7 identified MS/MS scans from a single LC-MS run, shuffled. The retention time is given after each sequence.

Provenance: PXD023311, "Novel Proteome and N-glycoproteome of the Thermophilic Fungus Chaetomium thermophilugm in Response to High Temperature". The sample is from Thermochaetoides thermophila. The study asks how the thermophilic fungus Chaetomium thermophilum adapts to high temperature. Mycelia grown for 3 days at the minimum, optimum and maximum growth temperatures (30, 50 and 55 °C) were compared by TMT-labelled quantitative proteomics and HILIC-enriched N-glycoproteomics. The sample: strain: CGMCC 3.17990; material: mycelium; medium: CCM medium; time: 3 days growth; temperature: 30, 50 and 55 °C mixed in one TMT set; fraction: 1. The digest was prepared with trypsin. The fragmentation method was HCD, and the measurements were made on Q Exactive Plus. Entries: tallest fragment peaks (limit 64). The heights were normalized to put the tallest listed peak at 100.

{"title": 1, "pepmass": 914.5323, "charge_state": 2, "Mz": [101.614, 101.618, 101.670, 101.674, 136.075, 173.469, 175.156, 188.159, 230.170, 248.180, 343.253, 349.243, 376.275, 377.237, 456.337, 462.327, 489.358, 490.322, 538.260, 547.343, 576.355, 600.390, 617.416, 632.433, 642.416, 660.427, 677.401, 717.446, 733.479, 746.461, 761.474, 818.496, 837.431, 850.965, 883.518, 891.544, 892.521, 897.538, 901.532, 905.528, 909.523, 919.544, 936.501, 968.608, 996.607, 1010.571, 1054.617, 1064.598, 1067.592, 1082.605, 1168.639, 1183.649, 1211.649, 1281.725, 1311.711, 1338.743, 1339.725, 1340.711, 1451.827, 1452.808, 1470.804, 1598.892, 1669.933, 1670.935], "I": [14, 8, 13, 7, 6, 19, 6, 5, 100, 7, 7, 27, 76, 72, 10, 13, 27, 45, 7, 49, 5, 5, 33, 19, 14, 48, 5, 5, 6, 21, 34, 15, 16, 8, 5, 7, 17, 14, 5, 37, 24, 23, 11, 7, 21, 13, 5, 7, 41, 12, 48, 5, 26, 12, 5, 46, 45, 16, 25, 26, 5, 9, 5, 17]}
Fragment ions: 230.170 [tag ion], 376.275 [y1], 377.237 [b1], 547.343 [b3], 660.427 [b4], 1168.639 [y8], 1338.743 [y10], 490.322 [b2], 1067.592 [y7], 905.528 [prec-H2O^2+], 761.474 [b5], 617.416 [y3], 349.243 [a1], 489.358 [y2], 1211.649 [b9], 1451.827 [y11], 909.523 [y5], 919.544 [b7], 746.461 [y4], 632.433 [a4], 818.496 [b6], 642.416 [b4-H2O], 1010.571 [y6], 462.327 [a2], 1082.605 [b8], 1281.725 [y9], 891.544 [a7], 1064.598 [b8-H2O], 136.075 [Y immonium], 733.479 [a5], 1054.617 [a8], 901.532 [b7-H2O], 1183.649 [a9], 600.390 [y3-NH3]
Best candidate: (+229.16)-FLGLTGTYEQIK(+229.16) [confident]
RT: 30.4 min

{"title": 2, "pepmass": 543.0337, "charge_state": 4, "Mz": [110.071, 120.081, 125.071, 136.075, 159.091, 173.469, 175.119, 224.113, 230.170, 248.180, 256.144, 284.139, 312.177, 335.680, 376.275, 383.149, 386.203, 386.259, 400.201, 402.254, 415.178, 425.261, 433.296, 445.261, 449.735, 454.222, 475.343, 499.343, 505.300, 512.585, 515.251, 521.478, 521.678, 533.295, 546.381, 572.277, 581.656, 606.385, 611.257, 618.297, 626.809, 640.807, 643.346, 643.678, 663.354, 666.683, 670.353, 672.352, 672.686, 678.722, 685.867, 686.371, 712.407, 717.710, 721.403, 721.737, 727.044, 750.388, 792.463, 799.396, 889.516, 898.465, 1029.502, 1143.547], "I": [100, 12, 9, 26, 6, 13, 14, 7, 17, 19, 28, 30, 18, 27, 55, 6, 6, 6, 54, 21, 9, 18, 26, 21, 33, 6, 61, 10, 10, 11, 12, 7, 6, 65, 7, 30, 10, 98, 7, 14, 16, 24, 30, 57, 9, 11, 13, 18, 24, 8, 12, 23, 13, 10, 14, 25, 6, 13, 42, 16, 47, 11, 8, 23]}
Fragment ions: 110.071 [H immonium], 606.385 [y3], 533.295 [b3], 475.343 [y2], 376.275 [y1], 400.201 [b5^2+], 889.516 [y5], 792.463 [y4], 449.735 [b6^2+], 572.277 [b8^2+], 284.139 [internal-PW], 256.144 [internal-PW-CO], 335.680 [b4^2+], 640.807 [b9^2+], 1143.547 [b8], 402.254 [b2], 445.261 [y5^2+], 230.170 [tag ion], 799.396 [b5], 670.353 [b4], 750.388 [y10^2+], 685.867 [y9^2+], 515.251 [b7^2+], 898.465 [b6], 505.300 [a3], 415.178 [internal-PWM], 1029.502 [b7], 159.091 [W immonium], 383.149 [internal-MNH]
Best candidate: (+229.16)-ATMHEVMNHPWMVK(+229.16) [confident]
RT: 21.4 min

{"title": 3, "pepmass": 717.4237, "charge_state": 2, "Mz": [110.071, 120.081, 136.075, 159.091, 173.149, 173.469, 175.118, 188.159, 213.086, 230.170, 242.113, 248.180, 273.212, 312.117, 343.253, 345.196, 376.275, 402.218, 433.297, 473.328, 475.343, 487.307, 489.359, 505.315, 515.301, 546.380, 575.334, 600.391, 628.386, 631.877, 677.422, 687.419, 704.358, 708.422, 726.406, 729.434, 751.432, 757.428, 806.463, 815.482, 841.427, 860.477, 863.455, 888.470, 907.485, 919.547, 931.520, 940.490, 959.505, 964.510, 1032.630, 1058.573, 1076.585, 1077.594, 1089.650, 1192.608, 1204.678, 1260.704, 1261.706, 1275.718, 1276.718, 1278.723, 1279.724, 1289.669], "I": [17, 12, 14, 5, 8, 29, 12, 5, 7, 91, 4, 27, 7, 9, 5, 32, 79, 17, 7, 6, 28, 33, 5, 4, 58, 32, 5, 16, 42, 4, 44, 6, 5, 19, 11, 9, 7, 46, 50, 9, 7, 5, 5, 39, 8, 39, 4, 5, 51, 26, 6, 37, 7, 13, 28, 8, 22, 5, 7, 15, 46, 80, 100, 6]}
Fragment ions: 230.170 [tag ion], 376.275 [y1], 515.301 [b3], 959.505 [b7], 806.463 [y5], 757.428 [b5], 677.422 [y4], 628.386 [b4], 888.470 [b6], 919.547 [y6], 1058.573 [b8], 487.307 [a3], 345.196 [b1], 546.380 [y3], 475.343 [y2], 1089.650 [y8], 708.422 [prec-H2O^2+], 402.218 [b2], 600.391 [a4], 729.434 [a5], 1032.630 [y7], 860.477 [a6]
Best candidate: (+229.16)-DGLIEMAVK(+229.16) [confident]
RT: 26.6 min

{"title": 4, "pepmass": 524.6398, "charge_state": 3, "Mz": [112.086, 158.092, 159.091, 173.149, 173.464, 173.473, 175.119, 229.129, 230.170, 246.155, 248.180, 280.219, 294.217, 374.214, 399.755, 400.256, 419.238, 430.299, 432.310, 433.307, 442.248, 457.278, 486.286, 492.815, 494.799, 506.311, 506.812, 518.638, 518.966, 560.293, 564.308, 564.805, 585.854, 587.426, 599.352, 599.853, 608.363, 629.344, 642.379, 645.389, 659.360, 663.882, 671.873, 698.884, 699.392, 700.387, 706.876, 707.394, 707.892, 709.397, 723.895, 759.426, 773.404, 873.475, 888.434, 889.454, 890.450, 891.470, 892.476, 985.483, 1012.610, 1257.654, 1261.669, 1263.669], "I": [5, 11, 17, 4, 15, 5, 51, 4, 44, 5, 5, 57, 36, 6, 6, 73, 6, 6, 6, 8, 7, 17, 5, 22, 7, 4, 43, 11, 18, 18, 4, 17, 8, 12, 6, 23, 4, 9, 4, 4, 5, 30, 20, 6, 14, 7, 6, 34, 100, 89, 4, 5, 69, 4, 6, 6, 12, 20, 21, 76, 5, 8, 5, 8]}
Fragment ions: 985.483 [y8], 400.256 [b3^2+], 773.404 [y6], 175.119 [y1], 230.170 [tag ion], 506.812 [b5^2+], 294.217 [b1^2+], 663.882 [b7^2+], 599.853 [b6^2+], 518.966 [prec-NH3^3+], 560.293 [y4], 457.278 [b4^2+], 159.091 [W immonium], 699.392 [b8^2+], 587.426 [b1], 158.092 [y1-NH3], 518.638 [prec-H2O^3+], 888.434 [y7], 374.214 [y3], 659.360 [y5], 246.155 [y2], 1012.610 [b5], 112.086 [R-NH3 immonium], 229.129 [y2-NH3]
Best candidate: (+229.16)-K(+229.16)PDNVWQAR [confident]
RT: 14.5 min

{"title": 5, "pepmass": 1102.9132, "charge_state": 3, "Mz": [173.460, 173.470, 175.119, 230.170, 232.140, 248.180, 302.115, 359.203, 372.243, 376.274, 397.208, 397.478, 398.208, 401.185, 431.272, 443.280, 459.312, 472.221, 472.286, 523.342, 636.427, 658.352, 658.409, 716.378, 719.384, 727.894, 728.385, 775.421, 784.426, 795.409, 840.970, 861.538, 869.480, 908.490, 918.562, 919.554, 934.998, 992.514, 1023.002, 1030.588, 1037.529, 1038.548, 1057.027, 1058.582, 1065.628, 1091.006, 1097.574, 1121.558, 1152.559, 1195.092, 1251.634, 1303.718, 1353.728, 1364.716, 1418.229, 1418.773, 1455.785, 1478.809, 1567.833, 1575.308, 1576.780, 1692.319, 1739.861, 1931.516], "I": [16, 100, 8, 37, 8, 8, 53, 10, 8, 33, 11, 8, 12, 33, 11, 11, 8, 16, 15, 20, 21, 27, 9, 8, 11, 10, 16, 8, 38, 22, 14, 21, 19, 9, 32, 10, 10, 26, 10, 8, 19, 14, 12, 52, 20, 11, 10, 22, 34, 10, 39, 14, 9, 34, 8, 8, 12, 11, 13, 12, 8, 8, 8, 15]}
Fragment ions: 784.426 [b12^2+], 230.170 [tag ion], 376.274 [y1], 918.562 [y6], 992.514 [b16^2+], 1121.558 [b18^2+], 861.538 [y5], 636.427 [y3], 1065.628 [y7], 523.342 [y2], 869.480 [b14^2+], 840.970 [b13^2+], 1567.833 [b12], 1057.027 [b17^2+], 431.272 [y5^2+], 934.998 [b15^2+], 727.894 [b11^2+], 1195.092 [b19^2+], 1353.728 [b10], 1739.861 [y13], 775.421 [b12-H2O^2+]
Best candidate: (+229.16)-AYMRPYGIATTLIGMDEEFGPQLFK(+229.16) [confident]
RT: 35.5 min

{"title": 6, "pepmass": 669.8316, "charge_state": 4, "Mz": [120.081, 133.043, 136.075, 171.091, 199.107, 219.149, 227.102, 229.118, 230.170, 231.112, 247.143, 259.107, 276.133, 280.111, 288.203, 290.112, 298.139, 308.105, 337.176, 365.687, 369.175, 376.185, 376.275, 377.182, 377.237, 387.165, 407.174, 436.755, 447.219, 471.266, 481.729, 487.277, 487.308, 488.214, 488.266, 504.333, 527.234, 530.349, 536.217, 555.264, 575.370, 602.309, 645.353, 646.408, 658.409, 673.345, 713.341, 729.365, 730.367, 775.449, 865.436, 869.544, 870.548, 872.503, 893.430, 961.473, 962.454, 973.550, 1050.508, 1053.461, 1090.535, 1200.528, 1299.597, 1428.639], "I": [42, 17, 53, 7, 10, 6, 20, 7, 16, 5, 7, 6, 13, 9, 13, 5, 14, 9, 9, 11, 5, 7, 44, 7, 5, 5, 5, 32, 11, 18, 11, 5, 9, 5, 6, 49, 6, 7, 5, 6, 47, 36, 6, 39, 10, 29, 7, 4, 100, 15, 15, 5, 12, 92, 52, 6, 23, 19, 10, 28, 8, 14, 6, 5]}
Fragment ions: 730.367 [b6], 872.503 [y6], 136.075 [Y immonium], 893.430 [b7], 504.333 [y2], 575.370 [y3], 376.275 [y1], 120.081 [F immonium], 646.408 [y4], 602.309 [b4], 436.755 [y6^2+], 673.345 [b5], 1053.461 [b8], 227.102 [internal-PE], 973.550 [y7], 133.043 [C(cam) immonium], 230.170 [tag ion], 775.449 [y5], 865.436 [a7], 298.139 [internal-PEA], 1200.528 [b9], 276.133 [internal-FQ], 199.107 [internal-TP], 487.308 [y2-NH3], 308.105 [internal-C(+57.02)F], 280.111 [internal-C(+57.02)F-CO], 376.185 [internal-FVE], 229.118 [internal-VE], 377.182 [internal-FQT], 247.143 [internal-FV], 713.341 [b6-NH3], 219.149 [internal-FV-CO], 645.353 [a5], 1299.597 [b10], 488.266 [b3], 407.174 [internal-C(+57.02)FV], 487.277 [y7^2+], 1428.639 [b11], 536.217 [internal-C(+57.02)FVE], 369.175 [internal-PEAA]
Best candidate: (+229.16)-NSGNAGYC(+57.02)FVEFQTPEAAQK(+229.16) [confident]
RT: 25.5 min

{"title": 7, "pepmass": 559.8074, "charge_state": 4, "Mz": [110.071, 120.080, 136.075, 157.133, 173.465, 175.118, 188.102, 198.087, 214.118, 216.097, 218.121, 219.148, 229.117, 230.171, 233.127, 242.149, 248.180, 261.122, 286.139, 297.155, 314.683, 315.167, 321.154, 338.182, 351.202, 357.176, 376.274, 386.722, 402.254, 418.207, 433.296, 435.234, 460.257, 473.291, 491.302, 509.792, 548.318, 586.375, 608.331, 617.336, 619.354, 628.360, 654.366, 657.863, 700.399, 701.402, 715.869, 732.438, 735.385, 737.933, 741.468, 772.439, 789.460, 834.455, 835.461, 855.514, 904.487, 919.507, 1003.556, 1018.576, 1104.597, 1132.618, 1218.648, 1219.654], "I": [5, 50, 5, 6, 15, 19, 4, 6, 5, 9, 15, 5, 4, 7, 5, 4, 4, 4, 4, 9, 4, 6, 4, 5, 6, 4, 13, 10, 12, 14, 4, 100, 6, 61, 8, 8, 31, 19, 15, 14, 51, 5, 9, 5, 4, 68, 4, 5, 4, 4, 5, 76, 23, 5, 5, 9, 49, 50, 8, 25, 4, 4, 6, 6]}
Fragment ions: 435.234 [y3], 772.439 [b6], 701.402 [b5], 473.291 [b3], 619.354 [y5], 919.507 [b7], 120.080 [F immonium], 904.487 [y8], 548.318 [y4], 1018.576 [b8], 789.460 [y7], 586.375 [b4], 175.118 [y1], 218.121 [y3^2+], 418.207 [y3-NH3], 402.254 [b2], 386.722 [y7-NH3^2+], 216.097 [internal-NT], 297.155 [internal-VNT-H2O], 1003.556 [y9], 230.171 [tag ion], 1219.654 [y11 13C], 315.167 [internal-VNT], 198.087 [internal-NT-H2O], 1218.648 [y11], 214.118 [internal-VN], 136.075 [Y immonium], 338.182 [y2], 233.127 [internal-PY-CO], 732.438 [y6], 1132.618 [b9], 1104.597 [y10], 188.102 [internal-NT-CO], 286.139 [internal-DGL], 261.122 [internal-PY], 321.154 [y2-NH3], 229.117 [internal-ID], 242.149 [internal-GLA], 357.176 [internal-DGLA]
Best candidate: (+229.16)-TAAIDAFVNTVDGLAIPYR [confident]
RT: 35.9 min